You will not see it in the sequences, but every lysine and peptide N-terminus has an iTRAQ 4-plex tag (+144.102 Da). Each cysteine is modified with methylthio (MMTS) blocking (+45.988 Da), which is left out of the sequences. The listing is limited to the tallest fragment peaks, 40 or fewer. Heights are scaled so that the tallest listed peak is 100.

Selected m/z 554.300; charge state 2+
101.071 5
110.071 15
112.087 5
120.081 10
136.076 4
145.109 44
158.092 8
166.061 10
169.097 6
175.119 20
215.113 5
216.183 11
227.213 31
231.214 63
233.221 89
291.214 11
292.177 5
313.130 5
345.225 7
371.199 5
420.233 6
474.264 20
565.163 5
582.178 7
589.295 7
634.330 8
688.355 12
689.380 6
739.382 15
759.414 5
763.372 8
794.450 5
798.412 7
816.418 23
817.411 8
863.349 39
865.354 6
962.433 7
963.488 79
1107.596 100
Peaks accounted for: 175.119 is y1 +R, 345.225 is y3 +IG, 474.264 is y4 +E, 589.295 is y5 +D, 688.355 is y6 +V, 816.418 is y7 +Q, 292.177 is b1 +F, 420.233 is b2 +Q, 634.330 is b4 +VD, 763.372 is b5 +E, 158.092 is y1-NH3, 215.113 is y2-NH3, 798.412 is y7-H2O, 1107.596 is precursor, 101.071 is imm. Q, 112.087 is imm. R-NH3, 120.081 is imm. F, 145.109 is cleaved tag
Likeliest peptide: FQVDEIGR, probability 0.99
Modified residues: only the fixed ones; Monoisotopic mass: 1106.5842 Da; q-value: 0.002; Neutral mass: 1106.585 Da; Order not shown by the fragments: I6-G7

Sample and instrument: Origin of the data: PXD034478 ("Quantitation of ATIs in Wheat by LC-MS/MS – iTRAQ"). The study's record names Triticum aestivum and Triticum turgidum subsp. durum. The proteins were cleaved with trypsin. What were the spectra measured on? Q Exactive HF.